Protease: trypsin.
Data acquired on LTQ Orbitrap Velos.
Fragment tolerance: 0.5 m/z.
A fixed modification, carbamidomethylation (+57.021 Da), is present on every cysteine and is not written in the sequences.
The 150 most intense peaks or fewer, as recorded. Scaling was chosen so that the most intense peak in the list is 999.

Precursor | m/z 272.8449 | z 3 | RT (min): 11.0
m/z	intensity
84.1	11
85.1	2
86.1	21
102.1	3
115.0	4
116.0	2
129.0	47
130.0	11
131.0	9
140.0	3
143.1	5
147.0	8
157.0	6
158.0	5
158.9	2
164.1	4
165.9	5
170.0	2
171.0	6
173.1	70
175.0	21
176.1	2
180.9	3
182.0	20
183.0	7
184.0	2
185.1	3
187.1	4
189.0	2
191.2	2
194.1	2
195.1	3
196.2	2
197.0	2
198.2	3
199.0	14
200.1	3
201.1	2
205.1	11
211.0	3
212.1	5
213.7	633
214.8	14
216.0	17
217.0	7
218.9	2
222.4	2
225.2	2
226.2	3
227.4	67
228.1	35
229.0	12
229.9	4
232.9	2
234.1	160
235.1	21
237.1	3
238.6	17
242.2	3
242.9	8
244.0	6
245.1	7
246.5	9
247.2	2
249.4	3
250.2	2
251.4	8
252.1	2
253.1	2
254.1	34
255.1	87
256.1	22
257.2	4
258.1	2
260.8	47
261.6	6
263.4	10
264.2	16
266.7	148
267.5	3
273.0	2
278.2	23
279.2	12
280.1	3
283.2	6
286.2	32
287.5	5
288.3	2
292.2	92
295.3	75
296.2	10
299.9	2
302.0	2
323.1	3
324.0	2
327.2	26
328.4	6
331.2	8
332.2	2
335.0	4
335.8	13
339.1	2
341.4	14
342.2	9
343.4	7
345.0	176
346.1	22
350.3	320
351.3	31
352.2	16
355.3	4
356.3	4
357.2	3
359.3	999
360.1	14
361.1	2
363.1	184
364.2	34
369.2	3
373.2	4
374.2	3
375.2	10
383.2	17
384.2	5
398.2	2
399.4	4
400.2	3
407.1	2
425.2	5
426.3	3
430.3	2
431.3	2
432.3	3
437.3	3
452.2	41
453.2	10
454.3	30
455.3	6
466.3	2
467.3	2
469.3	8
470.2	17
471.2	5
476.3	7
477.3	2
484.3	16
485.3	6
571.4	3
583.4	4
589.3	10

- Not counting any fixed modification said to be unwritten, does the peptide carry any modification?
  None to report.

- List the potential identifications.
  VKLIESK
Est. probability: 99%
Close rivals: none in contention

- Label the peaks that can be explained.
  234.1	y(2)+
363.1	y(3)+
295.3	y(5)++
359.3	y(6)++
228.1	b(2)+
454.3	b(4)+
292.2	b(5)++
129.0	y(1)-H2O+
345.0	y(3)-H2O+
350.3	y(6)-H2O++
266.7	precursor-H2O+++
86.1	imm(L/I)
364.2	y(3)+ iso1
455.3	b(4)+ iso1

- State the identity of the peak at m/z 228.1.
  At m/z 228.1 the ion is b(2)+, which denotes the first 2 residues (VK), charge 1+.

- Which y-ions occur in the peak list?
  y2, y3, y5 and y6.

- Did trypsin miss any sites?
  1 in total, after K2.